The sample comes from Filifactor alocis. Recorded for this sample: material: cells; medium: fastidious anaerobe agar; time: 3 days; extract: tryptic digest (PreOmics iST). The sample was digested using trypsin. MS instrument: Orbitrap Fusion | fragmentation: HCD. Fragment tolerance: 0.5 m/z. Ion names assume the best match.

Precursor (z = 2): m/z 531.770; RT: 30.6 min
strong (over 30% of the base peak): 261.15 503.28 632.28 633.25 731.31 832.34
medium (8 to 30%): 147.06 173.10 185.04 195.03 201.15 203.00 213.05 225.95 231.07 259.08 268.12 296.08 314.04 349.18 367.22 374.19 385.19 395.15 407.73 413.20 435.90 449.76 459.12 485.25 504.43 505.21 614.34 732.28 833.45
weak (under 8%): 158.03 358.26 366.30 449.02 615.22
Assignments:
| m/z | ion |
|---|---|
| 147.06 | y1 +K |
| 261.15 | y2 +N |
| 374.19 | y3 +I |
| 503.28 | y4 +E |
| 632.28 | y5 +E |
| 731.31 | y6 +V |
| 366.30 | y6^2+ |
| 832.34 | y7 +T |
| 231.07 | b2 +ET |
| 485.25 | y4-H2O |
| 213.05 | b2-H2O |
| 314.04 | b3-H2O |
| 413.20 | b4-H2O |
| 203.00 | a2 |
| 504.43 | y4 M+1 |
| 633.25 | y5 M+1 |
| 732.28 | y6 M+1 |
| 833.45 | y7 M+1 |
First choice: ETTVEEINK, confident
Formula: C44H75N11O19
Bonds covered: 7 of 8
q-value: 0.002